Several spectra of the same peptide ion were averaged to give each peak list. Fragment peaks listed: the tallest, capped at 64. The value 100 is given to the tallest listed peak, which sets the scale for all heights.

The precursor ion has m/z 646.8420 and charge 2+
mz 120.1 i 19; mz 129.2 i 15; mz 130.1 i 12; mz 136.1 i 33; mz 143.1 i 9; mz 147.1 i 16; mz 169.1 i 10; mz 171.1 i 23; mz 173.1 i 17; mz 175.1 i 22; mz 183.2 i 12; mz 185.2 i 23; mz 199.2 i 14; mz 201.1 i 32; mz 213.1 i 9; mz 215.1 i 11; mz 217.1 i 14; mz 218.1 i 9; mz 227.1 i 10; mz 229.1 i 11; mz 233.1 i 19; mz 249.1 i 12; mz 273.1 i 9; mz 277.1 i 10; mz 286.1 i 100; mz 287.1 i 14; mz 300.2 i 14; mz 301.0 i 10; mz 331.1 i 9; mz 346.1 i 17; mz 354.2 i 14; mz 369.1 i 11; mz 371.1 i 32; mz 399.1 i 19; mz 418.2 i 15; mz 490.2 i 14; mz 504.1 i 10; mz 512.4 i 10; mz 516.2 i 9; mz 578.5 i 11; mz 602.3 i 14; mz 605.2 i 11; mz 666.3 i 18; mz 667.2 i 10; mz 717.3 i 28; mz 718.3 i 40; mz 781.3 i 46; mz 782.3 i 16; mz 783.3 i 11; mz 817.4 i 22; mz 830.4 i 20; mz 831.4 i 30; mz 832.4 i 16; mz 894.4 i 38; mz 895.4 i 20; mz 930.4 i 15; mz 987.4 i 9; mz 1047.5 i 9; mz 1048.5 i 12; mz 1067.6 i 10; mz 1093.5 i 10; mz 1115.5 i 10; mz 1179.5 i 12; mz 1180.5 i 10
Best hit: LGDLLDTM(+15.99)SALK
Reliability: 0.95
Calculated mass: 1291.6694 Da
Share of listed intensity explained: 35%
Cleavages seen: 9 of 11
Labelled peaks: a2 = 143.1 | y1 = 147.1 | b2 = 171.1 | b3 = 286.1 | y3 = 331.1 | a4 = 371.1 | b4 = 399.1 | y4 = 418.2 | b5 = 512.4 | y6 = 666.3 | y7 = 781.3 | y7 isotope = 782.3 | y8 = 894.4 | y8 isotope = 895.4 | y11 = 1179.5 | y11 isotope = 1180.5

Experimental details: Source species: Zea mays. Fragment ions were generated by HCD. Fragments were measured at unit resolution, so match them within 0.5 m/z.